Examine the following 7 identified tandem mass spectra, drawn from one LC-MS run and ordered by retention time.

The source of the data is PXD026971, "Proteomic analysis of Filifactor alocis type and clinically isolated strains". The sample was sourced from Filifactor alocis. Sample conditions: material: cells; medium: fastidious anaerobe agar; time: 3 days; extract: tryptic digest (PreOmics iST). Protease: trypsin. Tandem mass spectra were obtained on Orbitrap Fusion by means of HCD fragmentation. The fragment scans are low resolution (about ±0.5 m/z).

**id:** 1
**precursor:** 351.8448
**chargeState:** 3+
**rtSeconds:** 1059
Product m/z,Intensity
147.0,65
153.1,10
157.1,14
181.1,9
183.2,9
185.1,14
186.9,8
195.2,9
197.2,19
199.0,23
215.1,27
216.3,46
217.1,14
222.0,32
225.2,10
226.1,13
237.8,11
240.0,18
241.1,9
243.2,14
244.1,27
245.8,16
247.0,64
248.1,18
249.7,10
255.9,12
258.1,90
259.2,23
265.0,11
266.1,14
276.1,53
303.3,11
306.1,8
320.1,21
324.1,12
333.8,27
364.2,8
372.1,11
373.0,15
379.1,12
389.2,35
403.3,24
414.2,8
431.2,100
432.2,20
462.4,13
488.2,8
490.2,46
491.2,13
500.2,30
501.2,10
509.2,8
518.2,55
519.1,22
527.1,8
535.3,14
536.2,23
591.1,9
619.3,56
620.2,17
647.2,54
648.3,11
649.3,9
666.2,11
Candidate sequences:
#1 EYRSEIEK (0.99)
Precursor mass error: -1.2 ppm | Matched intensity: 27% | From protein: Aspartate-semialdehyde dehydrogenase (asd, D6GSA1) | Organism: Filifactor alocis
Peak identities: b3-18 (431.2); y1 (147.0); y4 (518.2); y2 (276.1); y3 (389.2); b4 (536.2); y4 M+1 (519.1); y5^2 (303.3); y3-17 or y6-18^2 (372.1); b3^2 (225.2)

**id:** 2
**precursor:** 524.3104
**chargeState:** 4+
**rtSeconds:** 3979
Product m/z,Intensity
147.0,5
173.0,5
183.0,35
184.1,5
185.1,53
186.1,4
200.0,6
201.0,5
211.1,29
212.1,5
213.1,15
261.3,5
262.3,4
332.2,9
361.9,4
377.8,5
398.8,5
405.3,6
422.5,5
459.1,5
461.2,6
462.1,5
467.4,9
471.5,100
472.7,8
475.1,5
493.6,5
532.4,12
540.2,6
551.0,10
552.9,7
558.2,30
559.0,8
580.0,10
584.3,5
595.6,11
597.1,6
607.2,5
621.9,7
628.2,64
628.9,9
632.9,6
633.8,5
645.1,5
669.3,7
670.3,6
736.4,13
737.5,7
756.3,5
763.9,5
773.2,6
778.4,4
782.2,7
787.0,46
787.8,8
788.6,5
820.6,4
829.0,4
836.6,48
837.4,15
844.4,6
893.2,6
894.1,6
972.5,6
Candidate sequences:
#1 VLPLVTEEIKKAQLAEANK (0.99)
Precursor mass error: +1.4 ppm | Matched intensity: 44% | From protein: Electron transfer flavoprotein FAD-binding domain protein (etfA, D6GPW9) | Organism: Filifactor alocis
Peak identities: y17^3 (628.2); a2 (185.1); y15^2 (836.6); y14^2 (787.0); y15^3 (558.2); b2 (213.1); y13^2 (736.4); y5 (532.4); y16^3 (595.6); y10^2 (551.0); y3 (332.2); y16^2 (893.2); y8 (844.4); y4 (461.2); y9 (972.5); y1 (147.0)

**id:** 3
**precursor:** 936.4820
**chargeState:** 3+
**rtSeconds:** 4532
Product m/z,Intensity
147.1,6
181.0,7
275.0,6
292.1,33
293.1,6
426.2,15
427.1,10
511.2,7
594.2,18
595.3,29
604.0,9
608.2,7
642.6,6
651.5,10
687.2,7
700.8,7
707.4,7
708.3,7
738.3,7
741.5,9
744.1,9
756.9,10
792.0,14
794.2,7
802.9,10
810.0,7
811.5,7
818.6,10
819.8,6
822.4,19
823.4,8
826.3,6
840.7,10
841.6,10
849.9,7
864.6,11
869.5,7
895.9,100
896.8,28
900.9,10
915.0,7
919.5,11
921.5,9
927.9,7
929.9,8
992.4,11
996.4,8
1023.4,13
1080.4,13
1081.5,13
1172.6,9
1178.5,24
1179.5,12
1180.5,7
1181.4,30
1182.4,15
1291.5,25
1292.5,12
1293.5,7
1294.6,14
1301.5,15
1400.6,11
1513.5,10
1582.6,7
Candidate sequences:
#1 KLIEGSISDNDEVLITGNGENLSYVK (0.90)
Precursor mass error: +0.2 ppm | Matched intensity: 23% | From protein: Chaperone protein ClpB (clpB, D6GPV1) | Organism: Filifactor alocis
Peak identities: y11 (1181.4); y11 M+1 (1182.4); b12 (1301.5); y12 (1294.6); y20-18^2 (1081.5); y9 (1023.4); y10 (1080.4); b13 (1400.6); b16^2 (864.6); b12^2 (651.5); y15^2 (818.6); b11 (1172.6); b8-17 (811.5); b13^2 (700.8); y1 (147.1)

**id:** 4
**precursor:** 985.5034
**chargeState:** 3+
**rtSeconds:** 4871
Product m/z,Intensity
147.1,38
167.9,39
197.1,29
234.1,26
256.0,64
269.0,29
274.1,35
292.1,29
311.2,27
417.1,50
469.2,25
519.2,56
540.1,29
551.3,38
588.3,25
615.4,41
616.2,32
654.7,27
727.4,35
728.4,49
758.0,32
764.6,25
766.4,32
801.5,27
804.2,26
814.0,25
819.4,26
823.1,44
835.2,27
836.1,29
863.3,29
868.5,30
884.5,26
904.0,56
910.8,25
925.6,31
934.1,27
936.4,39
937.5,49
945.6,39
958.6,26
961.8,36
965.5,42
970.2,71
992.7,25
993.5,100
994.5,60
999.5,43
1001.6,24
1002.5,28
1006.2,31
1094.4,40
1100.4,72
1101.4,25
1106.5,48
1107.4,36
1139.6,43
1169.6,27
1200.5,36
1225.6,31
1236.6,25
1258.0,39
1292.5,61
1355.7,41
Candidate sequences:
#1 VRSGQTVGTITSTTDGTGELGGLLLDDYK (0.90)
Precursor mass error: +0.1 ppm | Matched intensity: 34% | From protein: LPXTG-motif cell wall anchor domain protein (HMPREF0389_01750, E8RK80) | Organism: Filifactor alocis
Peak identities: y9 (993.5); b11 (1100.4); b2 (256.0); y12 (1292.5); y9 M+1 (994.5); b7 (728.4); y10 (1106.5); b10 (999.5); y8 (936.4); y1 (147.1); y10 M+1 (1107.4); y6 (766.4); b9-18 (868.5); y2-18 (292.1); y4 (540.1); b12-18 (1169.6); y17^2 (884.5); b11 M+1 (1101.4)

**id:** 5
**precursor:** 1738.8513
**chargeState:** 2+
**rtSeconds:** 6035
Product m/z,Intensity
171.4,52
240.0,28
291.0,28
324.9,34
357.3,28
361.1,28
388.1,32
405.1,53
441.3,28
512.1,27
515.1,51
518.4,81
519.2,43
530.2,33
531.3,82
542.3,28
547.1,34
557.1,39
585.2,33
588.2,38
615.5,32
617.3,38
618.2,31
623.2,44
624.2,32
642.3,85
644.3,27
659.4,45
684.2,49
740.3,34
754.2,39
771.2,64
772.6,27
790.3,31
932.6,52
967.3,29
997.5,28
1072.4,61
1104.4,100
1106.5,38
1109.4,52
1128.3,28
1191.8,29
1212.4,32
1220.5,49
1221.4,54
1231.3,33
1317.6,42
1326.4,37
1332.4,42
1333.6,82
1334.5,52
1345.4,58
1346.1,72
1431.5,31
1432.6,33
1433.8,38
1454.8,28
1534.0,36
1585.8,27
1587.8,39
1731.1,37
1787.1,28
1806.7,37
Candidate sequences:
#1 LGAFGLTEPNAGTDAAGQTTTAVLDGDEWVLNGSK (0.90)
Precursor mass error: +3.9 ppm | Matched intensity: 25% | From protein: Acyl-CoA dehydrogenase, C-terminal domain protein (HMPREF0389_00744, D6GPX1) | Organism: Filifactor alocis
Peak identities: y10 (1104.4); b7-18 (642.3); y5 (518.4); y4 (405.1); y8 (932.6); y12 (1332.4); y6 (617.3); y13 M+1 (1432.6); y13 (1431.5); y18^2 (967.3); y3 (291.0); a4 (361.1); b6-17 (542.3); b12 (1128.3); y15-18 (1585.8)

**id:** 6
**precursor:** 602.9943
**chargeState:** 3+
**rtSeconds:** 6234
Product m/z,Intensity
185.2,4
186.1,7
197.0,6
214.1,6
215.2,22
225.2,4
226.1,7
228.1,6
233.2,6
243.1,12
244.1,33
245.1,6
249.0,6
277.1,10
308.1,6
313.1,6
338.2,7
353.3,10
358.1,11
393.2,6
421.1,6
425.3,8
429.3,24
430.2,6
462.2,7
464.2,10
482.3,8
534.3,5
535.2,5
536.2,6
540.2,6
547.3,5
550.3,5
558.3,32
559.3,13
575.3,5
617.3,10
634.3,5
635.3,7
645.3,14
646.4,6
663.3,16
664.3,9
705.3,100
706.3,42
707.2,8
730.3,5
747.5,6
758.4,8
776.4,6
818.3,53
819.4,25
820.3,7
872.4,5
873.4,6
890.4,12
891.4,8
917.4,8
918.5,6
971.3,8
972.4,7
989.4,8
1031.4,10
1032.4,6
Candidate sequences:
#1 ELLSGYLNVLFEANPK (0.99)
Precursor mass error: +2.6 ppm | Matched intensity: 71% | From protein: Uncharacterized protein (HMPREF0389_01271, D6GT33) | Organism: Filifactor alocis
Peak identities: y6 (705.3); y7 (818.3); y6 M+1 (706.3); y2 (244.1); y5 (558.3); y7 M+1 (819.4); y4 (429.3); y4^2 or a2 (215.2); b6 (663.3); b6-18 or y11-18^2 (645.3); y5 M+1 (559.3); b8 (890.4); b2 (243.1); y3 (358.1); y6^2 (353.3); y9 (1031.4); b9 (989.4); y8 (917.4); b8 M+1 (891.4); b7-18 (758.4); b5-18 (482.3); b3-18 (338.2); a6 (635.3); b7 (776.4); y9 M+1 (1032.4); y5-18 (540.2); b8-17 (873.4); y4 M+1 (430.2); y8 M+1 (918.5); b8-18 (872.4); b2-18 (225.2)

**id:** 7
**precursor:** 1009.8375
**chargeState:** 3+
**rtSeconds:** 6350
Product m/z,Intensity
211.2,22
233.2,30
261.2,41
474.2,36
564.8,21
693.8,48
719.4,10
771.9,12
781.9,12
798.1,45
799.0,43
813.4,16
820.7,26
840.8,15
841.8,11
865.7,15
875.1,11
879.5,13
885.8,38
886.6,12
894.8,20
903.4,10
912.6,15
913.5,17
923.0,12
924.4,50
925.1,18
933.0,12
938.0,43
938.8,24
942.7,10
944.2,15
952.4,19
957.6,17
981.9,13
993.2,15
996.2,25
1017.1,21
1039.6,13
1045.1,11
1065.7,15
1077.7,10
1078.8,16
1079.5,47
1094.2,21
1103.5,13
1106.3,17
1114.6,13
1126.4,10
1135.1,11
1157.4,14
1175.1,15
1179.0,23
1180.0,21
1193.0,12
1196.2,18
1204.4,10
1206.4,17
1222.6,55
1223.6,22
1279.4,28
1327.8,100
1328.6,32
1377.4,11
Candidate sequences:
#1 LFLPLSSLGDAFGLERGQGYDWMPETK (0.90)
Precursor mass error: +1.9 ppm | Matched intensity: 31% | From protein: Copper amine oxidase domain protein (HMPREF0389_01546, D6GTV7) | Organism: Filifactor alocis
Peak identities: y24^2 (1327.8); y22^2 (1222.6); b2 (261.2); y24^3 (885.8); y4 (474.2); a2 (233.2); y23^2 (1279.4); y21^2 (1179.0); y16^2 (957.6); y17^2 (993.2); b11 (1114.6); b15-18^2 (771.9); y15-18^2 (875.1); b18-18^2 (942.7); y9 (1126.4)